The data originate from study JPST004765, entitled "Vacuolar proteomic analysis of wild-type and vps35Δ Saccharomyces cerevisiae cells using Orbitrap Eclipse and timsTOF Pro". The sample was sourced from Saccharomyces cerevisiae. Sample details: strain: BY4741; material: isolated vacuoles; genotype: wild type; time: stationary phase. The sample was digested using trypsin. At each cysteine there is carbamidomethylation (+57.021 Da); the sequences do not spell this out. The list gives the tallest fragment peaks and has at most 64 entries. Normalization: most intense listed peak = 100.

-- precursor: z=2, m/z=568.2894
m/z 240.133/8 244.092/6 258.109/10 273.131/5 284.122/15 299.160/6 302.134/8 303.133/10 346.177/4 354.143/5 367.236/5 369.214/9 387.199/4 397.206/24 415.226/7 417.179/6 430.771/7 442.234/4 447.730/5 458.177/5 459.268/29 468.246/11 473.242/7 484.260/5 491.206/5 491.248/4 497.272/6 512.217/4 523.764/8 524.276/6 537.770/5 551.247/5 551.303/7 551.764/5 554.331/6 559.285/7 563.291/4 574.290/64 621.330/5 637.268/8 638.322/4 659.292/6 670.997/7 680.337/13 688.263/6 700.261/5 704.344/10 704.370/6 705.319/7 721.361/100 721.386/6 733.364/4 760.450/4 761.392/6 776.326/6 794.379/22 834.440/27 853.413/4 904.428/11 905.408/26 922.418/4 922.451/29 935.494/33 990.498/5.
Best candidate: AETLFDNGIR 99%
PTMs: none
Calculated mass: 1134.5669 Da
Mass error: -2.4 ppm
Matched intensity: 51%
Backbone bonds with an ion: 5 of 9
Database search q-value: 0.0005
Order not fixed by the main ion series: A1-E2, N7-R10
Peak labels: 284.122: b3-H2O; 302.134: b3; 397.206: b4-H2O; 415.226: b4; 442.234: y4-NH3; 459.268: y4; 468.246: y8^2+; 491.248: int. ETLF; 523.764: y9-H2O^2+; 559.285: precursor-H2O^2+; 574.290: y5; 659.292: b6-H2O; 704.344: y6-NH3; 721.361: y6; 834.440: y7; 935.494: y8